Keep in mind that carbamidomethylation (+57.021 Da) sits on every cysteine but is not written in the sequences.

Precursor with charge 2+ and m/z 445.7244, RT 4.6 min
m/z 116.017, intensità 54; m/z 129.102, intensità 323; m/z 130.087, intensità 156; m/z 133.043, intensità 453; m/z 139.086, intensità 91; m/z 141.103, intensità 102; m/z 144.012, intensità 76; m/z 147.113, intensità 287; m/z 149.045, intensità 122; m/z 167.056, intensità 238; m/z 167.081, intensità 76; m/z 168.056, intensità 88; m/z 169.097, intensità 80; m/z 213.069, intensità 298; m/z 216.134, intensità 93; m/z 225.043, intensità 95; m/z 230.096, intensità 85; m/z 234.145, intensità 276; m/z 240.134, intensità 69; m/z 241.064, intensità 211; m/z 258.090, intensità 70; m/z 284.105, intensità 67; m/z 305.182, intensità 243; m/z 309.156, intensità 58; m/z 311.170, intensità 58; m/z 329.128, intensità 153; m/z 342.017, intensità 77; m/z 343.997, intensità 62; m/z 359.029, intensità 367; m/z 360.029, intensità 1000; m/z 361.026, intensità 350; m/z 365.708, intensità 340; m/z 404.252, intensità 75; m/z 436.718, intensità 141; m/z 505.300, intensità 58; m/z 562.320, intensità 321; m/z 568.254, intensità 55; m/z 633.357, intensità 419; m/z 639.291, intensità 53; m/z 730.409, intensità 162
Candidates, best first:
1. CPAGTVASK	0.99
Mods: only the fixed ones
Elemental formula: C36H63N11O13S
Precursor mass error: +1.7 ppm
Residues whose order the peaks leave open: none
Peak annotations:
m/z 116.017, intensità 54 ?; m/z 129.102, intensità 323 y1-H2O; m/z 130.087, intensità 156 y1-NH3; m/z 133.043, intensità 453 a1; m/z 139.086, intensità 91 ?; m/z 141.103, intensità 102 int. PA-CO; m/z 144.012, intensità 76 ?; m/z 147.113, intensità 287 y1; m/z 149.045, intensità 122 ?; m/z 167.056, intensità 238 ?; m/z 167.081, intensità 76 ?; m/z 168.056, intensità 88 ?; m/z 169.097, intensità 80 int. PA; m/z 213.069, intensità 298 ?; m/z 216.134, intensità 93 y2-H2O; m/z 225.043, intensità 95 ?; m/z 230.096, intensità 85 a2; m/z 234.145, intensità 276 y2; m/z 240.134, intensità 69 ?; m/z 241.064, intensità 211 ?; m/z 258.090, intensità 70 b2; m/z 284.105, intensità 67 ?; m/z 305.182, intensità 243 y3; m/z 309.156, intensità 58 ?; m/z 311.170, intensità 58 ?; m/z 329.128, intensità 153 b3; m/z 342.017, intensità 77 ?; m/z 343.997, intensità 62 ?; m/z 359.029, intensità 367 ?; m/z 360.029, intensità 1000 ?; m/z 361.026, intensità 350 ?; m/z 365.708, intensità 340 y8^2; m/z 404.252, intensità 75 y4; m/z 436.718, intensità 141 parent-H2O^2; m/z 505.300, intensità 58 y5; m/z 562.320, intensità 321 y6; m/z 568.254, intensità 55 b6-H2O; m/z 633.357, intensità 419 y7; m/z 639.291, intensità 53 b7-H2O; m/z 730.409, intensità 162 y8

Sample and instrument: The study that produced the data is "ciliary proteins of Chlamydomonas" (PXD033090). The sample was taken from Chlamydomonas reinhardtii. Protein cleavage by trypsin. The spectra come from Q Exactive HF, and fragmentation was by HCD.